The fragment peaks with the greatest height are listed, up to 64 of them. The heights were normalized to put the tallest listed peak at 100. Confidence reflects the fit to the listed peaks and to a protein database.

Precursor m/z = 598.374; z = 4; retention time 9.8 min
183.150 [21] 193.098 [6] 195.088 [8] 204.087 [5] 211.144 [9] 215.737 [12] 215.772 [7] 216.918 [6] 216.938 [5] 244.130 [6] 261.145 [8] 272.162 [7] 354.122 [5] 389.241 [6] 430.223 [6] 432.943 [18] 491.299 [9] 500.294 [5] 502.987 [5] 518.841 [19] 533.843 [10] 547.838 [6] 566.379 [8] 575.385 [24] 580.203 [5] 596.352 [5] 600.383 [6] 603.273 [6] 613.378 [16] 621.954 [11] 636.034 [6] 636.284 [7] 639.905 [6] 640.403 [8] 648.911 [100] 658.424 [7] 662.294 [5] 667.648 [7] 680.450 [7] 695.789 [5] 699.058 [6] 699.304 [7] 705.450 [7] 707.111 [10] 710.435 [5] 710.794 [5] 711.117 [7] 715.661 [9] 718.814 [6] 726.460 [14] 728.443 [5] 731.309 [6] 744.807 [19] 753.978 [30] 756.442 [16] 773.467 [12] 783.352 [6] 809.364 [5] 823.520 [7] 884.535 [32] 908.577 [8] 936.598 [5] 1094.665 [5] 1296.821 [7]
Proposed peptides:
1) SAILRSQKPLPGKKARAAKKLE	0.90
Chemical formula: C106H192N34O28 | Matched intensity: 52% | Bonds covered: 9 of 21 | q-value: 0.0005 | Taxon: Hermetia illucens | Measured neutral mass: 2389.467 Da
Annotation: y12²⁺ (648.911) | b8 (884.535) | y14²⁺ (753.978) | internal-PL-CO (183.150) | y20³⁺ (744.807) | y12³⁺ (432.943) | b7 (756.442) | y19³⁺ (707.111) | b9²⁺ (491.299) | internal-PL (211.144) | y12-NH3²⁺ (640.403) | y2 (261.145) | y13²⁺ (705.450) | y12 (1296.821) | b3 (272.162) | y3 (389.241) | y11²⁺ (600.383) | y12-H2O²⁺ (639.905) | b10²⁺ (547.838) | internal-RSQK (500.294) | y14³⁺ (502.987) | a7 (728.443) | b10 (1094.665) | b20³⁺ (710.794)

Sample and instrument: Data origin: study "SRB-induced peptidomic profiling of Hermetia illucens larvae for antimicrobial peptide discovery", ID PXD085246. Material from Hermetia illucens was analysed. Conditions of this sample: material: whole larvae; time: fifth-instar larvae, 24 h after challenge; treatment: untreated control; extract: 8 M urea lysate, ultrafiltration filtrate (peptides). Data were acquired on peptides that had not been treated with a protease. The peptide ions were fragmented by HCD; the mass spectrometer was Q Exactive HF-X.